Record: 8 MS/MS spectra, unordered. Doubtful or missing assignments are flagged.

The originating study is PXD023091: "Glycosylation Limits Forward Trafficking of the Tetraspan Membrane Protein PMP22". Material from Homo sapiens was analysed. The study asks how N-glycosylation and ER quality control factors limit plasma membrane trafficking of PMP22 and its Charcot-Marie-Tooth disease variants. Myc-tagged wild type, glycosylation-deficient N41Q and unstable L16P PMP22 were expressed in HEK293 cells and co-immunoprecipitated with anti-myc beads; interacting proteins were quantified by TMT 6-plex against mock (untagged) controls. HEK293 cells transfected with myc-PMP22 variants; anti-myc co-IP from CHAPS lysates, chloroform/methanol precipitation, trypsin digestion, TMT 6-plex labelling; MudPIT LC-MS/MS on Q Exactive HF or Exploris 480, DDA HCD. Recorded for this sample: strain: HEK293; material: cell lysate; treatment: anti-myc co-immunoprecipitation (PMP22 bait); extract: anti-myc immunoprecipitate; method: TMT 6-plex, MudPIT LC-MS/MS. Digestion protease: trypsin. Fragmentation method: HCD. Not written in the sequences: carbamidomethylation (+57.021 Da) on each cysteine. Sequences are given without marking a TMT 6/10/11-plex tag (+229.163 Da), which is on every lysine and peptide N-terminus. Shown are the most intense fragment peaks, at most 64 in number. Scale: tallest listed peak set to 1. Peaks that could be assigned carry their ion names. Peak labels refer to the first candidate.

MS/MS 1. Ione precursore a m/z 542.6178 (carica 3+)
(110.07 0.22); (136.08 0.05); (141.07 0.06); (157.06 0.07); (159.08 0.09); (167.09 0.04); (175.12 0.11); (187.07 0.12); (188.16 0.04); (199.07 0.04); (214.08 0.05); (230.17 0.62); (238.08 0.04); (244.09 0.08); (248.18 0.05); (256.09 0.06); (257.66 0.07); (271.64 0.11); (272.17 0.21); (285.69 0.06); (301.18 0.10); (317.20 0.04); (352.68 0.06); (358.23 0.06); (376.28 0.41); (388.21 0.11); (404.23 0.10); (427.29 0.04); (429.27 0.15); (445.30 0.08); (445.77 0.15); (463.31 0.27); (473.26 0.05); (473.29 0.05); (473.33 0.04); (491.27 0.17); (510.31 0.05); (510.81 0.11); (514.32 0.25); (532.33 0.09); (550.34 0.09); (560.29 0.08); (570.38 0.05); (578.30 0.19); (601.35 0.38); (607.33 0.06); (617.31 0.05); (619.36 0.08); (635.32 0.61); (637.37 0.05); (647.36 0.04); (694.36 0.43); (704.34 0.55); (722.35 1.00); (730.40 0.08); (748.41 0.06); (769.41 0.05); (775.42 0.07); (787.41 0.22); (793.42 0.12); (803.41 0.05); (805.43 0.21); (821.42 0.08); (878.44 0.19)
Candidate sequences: unassigned

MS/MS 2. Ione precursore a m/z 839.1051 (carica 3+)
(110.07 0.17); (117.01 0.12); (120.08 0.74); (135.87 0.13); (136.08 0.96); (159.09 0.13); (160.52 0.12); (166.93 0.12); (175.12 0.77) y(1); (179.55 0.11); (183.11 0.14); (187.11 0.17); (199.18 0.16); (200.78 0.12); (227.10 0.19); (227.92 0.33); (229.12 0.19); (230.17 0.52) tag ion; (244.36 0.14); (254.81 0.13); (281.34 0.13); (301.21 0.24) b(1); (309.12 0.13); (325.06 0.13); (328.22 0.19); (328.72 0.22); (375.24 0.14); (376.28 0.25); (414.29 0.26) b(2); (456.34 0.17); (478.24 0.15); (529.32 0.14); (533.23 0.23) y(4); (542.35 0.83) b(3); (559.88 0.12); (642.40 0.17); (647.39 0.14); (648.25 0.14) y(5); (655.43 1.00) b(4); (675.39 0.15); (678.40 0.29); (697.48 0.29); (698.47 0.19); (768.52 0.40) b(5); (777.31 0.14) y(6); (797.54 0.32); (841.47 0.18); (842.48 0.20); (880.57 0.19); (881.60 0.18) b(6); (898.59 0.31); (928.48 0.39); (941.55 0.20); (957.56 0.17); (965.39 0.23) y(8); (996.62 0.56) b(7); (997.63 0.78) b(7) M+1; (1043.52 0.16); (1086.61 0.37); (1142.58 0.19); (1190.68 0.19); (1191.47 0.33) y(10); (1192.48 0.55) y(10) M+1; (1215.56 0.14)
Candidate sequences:
1. ALQLILDVLNPETSEDENDR picked at isotope +2 (prob. 99%)
Calculated monoisotopic mass: 2512.2860 Da
Taxon: Homo sapiens
Order taken from the database: V8-N10, P11-E12, T13-S14, E17-D19

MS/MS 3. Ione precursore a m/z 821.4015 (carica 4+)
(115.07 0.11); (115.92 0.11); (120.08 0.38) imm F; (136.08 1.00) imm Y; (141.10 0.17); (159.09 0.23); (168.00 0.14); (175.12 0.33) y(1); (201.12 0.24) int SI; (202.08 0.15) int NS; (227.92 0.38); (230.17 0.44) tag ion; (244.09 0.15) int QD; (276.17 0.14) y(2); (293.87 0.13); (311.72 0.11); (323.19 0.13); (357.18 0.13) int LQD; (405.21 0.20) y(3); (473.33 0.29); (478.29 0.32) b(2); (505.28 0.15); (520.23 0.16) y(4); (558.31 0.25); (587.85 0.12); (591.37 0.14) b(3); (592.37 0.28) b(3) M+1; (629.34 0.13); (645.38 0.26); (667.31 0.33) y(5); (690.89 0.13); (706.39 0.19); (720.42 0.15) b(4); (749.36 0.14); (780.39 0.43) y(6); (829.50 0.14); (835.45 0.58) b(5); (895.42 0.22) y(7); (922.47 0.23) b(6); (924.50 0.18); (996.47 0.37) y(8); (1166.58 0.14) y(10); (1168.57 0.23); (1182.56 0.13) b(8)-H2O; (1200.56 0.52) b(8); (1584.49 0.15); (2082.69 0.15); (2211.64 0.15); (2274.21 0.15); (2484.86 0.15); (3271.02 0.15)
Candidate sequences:
1. FTLEDSYDLNSILQDMGITDIFDETR picked at isotope +2 (prob. 99%)
Calculated monoisotopic mass: 3279.5696 Da
Taxon: Homo sapiens
Order taken from the database: F1-T2, Y7-D8, L9-M16, G17-I18

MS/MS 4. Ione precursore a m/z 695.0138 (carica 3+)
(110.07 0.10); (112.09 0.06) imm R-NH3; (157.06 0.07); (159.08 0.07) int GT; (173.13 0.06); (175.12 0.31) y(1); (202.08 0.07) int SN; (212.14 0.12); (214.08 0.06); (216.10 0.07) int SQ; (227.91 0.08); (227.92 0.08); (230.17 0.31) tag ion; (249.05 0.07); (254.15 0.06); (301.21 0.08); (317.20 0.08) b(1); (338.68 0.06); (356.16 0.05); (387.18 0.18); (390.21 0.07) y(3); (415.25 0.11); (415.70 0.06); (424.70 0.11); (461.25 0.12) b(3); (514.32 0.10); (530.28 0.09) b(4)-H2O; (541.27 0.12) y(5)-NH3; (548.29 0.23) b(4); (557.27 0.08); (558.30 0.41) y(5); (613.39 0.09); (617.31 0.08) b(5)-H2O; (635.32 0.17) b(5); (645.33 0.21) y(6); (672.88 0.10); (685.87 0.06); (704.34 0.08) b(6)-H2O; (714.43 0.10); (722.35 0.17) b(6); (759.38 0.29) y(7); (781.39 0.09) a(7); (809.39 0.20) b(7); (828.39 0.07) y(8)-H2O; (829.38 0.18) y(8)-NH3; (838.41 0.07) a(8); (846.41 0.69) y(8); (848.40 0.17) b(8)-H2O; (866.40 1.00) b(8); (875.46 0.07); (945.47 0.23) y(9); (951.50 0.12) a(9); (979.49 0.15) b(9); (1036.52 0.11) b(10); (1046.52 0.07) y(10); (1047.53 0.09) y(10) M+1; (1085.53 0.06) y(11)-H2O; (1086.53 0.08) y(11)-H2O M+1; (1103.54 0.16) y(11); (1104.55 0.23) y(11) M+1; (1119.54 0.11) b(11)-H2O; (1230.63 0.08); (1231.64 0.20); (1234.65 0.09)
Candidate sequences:
1. SSGSSSSGLGTVSNSPASQR picked at isotope +1 (prob. 99%)
Calculated monoisotopic mass: 2081.0188 Da
Taxon: Homo sapiens
Order taken from the database: S2-G3, P16-A17, S18-Q19

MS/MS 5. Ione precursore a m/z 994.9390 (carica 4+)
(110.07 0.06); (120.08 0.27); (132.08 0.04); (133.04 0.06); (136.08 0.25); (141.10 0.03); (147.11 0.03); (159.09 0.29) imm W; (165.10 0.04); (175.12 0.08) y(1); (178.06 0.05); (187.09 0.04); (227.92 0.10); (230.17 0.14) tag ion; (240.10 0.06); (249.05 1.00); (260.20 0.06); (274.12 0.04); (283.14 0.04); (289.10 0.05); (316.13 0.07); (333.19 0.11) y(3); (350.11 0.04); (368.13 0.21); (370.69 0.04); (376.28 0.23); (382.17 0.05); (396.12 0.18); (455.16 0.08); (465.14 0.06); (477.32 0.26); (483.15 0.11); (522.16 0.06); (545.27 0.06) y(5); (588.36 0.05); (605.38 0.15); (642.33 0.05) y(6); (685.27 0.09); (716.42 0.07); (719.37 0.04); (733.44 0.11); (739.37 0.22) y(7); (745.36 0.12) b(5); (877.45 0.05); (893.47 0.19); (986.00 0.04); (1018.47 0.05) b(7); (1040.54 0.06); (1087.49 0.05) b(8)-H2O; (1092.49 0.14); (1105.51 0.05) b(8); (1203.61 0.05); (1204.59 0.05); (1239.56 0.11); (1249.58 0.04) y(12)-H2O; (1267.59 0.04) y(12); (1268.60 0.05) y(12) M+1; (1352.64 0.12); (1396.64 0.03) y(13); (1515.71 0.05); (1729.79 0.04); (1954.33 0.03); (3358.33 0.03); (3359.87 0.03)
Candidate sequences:
1. SPESDWSSWEAEGSWEQGWQEPSSQEPPPDGTR picked at isotope +2 (prob. 90%)
Calculated monoisotopic mass: 3973.7142 Da
Taxon: Homo sapiens
Order taken from the database: S1-D5, W6-S7, W9-Q20, P22-E26, P29-D30, G31-T32

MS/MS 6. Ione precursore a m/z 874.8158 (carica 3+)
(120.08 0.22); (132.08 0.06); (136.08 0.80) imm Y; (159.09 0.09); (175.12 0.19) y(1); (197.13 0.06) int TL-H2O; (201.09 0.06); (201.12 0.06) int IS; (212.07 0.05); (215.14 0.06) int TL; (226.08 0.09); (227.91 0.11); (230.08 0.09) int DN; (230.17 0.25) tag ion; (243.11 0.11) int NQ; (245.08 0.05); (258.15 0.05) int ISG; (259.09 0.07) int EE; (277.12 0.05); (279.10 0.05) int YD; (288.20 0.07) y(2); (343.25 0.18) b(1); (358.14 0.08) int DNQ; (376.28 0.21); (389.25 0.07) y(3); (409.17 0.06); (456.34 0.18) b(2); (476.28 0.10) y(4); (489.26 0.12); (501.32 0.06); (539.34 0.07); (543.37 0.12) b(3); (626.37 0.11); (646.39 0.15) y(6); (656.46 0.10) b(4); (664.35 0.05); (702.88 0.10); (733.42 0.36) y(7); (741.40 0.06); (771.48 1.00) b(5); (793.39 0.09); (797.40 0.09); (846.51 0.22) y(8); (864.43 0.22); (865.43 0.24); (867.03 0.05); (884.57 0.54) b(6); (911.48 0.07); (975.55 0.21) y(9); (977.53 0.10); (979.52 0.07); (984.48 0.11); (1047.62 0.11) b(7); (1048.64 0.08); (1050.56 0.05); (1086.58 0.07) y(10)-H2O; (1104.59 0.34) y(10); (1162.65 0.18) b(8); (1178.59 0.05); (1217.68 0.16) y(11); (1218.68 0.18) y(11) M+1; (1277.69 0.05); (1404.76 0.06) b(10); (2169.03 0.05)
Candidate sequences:
1. LISLDLYDNQIEEISGLSTLR picked at isotope +1 (prob. 99%)
Calculated monoisotopic mass: 2620.4163 Da
Taxon: Homo sapiens
Order taken from the database: N9-Q10, G16-L17

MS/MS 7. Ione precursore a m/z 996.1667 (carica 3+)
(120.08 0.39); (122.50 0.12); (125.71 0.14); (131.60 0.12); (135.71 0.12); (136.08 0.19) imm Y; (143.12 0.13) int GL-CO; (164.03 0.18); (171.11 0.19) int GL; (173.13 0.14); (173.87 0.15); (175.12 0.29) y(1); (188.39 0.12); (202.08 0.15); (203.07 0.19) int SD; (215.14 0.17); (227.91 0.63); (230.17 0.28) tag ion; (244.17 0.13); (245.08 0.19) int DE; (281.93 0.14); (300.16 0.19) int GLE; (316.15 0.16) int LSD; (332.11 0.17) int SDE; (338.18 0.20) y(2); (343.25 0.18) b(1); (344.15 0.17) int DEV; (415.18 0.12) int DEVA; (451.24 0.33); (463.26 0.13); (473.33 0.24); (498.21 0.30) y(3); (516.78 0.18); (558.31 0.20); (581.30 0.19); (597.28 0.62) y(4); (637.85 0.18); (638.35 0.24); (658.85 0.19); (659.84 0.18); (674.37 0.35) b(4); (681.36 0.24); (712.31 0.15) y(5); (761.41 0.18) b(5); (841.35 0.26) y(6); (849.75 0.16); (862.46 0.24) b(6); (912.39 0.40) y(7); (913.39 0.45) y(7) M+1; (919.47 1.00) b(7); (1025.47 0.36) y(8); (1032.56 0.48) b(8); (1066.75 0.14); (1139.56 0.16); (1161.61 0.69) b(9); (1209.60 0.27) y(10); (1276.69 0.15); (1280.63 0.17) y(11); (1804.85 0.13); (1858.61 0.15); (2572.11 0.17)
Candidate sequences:
1. LMAESTGLELSDEVAALLAEDVCYR picked at isotope +2 (prob. 99%)
Calculated monoisotopic mass: 2983.4721 Da
Taxon: Homo sapiens
Order taken from the database: M2-E4, L10-V14, A16-L17

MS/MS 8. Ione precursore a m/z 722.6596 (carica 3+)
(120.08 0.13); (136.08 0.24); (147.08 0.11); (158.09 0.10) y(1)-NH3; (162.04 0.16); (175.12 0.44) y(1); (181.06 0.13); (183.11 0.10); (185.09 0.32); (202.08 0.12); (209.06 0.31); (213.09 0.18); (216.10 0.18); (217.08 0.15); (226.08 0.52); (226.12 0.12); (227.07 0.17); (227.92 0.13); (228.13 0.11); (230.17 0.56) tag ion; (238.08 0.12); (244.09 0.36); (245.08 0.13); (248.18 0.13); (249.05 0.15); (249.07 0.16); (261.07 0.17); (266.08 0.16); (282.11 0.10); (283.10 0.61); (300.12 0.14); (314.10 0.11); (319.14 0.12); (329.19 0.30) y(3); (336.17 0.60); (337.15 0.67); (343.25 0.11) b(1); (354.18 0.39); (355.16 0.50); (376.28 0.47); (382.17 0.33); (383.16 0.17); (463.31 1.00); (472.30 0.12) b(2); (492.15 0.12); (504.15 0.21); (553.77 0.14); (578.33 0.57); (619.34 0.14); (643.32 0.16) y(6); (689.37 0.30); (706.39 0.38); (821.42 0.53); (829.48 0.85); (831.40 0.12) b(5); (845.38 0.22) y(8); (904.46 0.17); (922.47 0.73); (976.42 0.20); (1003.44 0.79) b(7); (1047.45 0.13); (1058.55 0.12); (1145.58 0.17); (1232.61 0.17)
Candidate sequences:
1. LEEDDGDVAM(ox)SDAQDGPR picked at isotope +1 (prob. 60%)
2. anything else (prob. 40%)